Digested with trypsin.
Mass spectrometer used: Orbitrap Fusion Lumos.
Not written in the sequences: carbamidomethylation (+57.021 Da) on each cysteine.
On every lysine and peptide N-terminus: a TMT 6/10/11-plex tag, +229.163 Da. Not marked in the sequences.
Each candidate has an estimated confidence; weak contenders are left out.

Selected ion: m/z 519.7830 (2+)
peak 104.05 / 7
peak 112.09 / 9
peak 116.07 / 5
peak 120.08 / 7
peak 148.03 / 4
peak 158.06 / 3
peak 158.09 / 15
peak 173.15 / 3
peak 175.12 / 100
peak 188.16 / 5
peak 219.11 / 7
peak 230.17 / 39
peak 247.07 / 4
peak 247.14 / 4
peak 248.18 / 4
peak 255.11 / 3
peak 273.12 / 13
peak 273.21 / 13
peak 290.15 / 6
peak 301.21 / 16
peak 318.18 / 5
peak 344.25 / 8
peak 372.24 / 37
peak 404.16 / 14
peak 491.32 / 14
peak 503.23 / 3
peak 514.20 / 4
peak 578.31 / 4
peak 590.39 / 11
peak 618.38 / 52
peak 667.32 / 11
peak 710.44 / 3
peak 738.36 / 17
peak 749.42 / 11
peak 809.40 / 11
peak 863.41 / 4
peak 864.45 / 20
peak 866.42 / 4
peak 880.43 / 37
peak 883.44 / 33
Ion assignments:
175.12 y1
618.38 b4
230.17 intact tag
372.24 b2
864.45 b6
738.36 y6
301.21 b1
158.09 y1-NH3
404.16 y3-NH3
491.32 a3
273.21 a1
273.12 y2-NH3
749.42 b5
667.32 y5
590.39 a4
112.09 imm. R-NH3
344.25 a2
219.11 internal AF
104.05 imm. M
120.08 imm. F
290.15 y2
318.18 internal AFV
247.14 internal FV
247.07 internal MD
503.23 y4-NH3
What it could be:
#1 AAFVMDR (confidence 95%)
Modifications: only the fixed ones | Elemental formula: C43[13C]4H76N11[15N]O12S | Monoisotopic mass: 1037.5531 Da | Share of listed intensity explained: 78% | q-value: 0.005 | Precursor neutral mass: 1037.551 Da | Order not fixed by the main ion series: F3-V4